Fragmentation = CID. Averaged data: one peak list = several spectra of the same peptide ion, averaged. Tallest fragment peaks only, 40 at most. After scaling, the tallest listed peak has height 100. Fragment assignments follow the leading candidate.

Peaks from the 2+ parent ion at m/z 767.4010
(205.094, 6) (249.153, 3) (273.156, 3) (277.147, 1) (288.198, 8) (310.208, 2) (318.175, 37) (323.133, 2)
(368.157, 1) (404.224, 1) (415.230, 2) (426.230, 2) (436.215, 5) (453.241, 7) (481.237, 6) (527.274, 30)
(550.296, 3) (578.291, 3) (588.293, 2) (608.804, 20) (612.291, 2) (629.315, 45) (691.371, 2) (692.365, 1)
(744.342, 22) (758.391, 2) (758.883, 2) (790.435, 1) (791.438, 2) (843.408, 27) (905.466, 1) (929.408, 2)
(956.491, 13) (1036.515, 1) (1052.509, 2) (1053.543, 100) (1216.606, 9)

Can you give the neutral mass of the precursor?
It is 1532.787 Da, since (m/z − 1.00728) × 2 gives that value.

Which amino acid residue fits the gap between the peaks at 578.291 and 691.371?
They sit 113.080 apart, and that matches leucine or isoleucine (L/I) (residue mass 113.084).

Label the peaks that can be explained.
y2 +IR 288.198
y5 +PED 629.315
y6 +D 744.342
y7 +V 843.408
y8 +I 956.491
y9 +P 1053.543
y9(2+) 527.274
y10 +Y 1216.606
y10(2+) 608.804
b2 +GF 205.094
b3 +L 318.175
b4 +Y 481.237
b5 +P 578.291
b6 +I 691.371
b7 +V 790.435
b8 +D 905.466
y5-NH3 612.291
y9-NH3 1036.515
a4 453.241
a5 550.296
precursor-H2O(2+) 758.391
precursor-NH3(2+) 758.883
int. LY-CO 249.153
int. LY 277.147
int. PIV 310.208
b6 iso1 692.365

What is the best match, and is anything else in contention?
1. GFLYPIVDPEDIR	secure, 99%

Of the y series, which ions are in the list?
y2, y5, y6, y7, y8, y9 and y10.

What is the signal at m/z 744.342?
The peak at m/z 744.342 belongs to y6, i.e. the last 6 residues (DPEDIR), charge 1+.

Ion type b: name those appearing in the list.
b2, b3, b4, b5, b6, b7 and b8.

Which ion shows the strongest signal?
Peak at m/z 1053.543, assigned y9: the last 9 residues (PIVDPEDIR), charge 1+.